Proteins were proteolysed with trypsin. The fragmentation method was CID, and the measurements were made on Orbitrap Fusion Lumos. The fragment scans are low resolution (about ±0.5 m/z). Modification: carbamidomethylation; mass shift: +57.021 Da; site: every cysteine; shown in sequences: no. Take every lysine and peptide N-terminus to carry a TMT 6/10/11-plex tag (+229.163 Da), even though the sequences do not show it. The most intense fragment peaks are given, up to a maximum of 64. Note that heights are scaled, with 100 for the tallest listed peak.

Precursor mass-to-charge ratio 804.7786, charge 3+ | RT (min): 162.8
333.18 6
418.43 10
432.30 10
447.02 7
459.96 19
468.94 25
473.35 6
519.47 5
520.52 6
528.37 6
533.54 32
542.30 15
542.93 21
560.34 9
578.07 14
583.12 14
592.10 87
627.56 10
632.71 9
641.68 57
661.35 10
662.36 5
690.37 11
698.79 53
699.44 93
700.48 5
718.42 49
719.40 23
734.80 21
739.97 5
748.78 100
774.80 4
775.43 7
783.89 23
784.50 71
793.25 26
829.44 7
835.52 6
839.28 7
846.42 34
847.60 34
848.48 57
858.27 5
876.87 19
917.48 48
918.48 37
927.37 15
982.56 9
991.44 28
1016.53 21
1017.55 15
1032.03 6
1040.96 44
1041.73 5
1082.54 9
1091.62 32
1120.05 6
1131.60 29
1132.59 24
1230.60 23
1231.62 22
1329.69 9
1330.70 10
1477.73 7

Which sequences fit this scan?
IANVAHTFVVDVAQGTQVTGR
Probability correct: 0.99
Also possible: none found

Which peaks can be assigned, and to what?
333.18 y3+
418.43 b6++
432.30 y4+
468.94 b7++
528.37 b3+
542.30 y5-H2O+ or b8++
560.34 y5+
592.10 b9++
641.68 b10++
661.35 y6+
662.36 y6+ 13C
698.79 b11++
718.42 y7+
719.40 y7+ 13C
748.78 b12++
783.89 b13++
829.44 y8-NH3+
835.52 b6+
846.42 y8+
858.27 y16++
876.87 b15++
917.48 y9+
927.37 b16++
1016.53 y10+
1017.55 y10+ 13C
1040.96 b18++
1082.54 b19-NH3++ or b19-H2O++
1131.60 y11+
1132.59 y11+ 13C
1230.60 y12+
1231.62 y12+ 13C
1329.69 y13+

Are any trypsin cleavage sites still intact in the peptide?
No missed cleavages.

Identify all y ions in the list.
y3, y4, y5, y6, y7, y8, y9, y10, y11, y12, y13 and y16.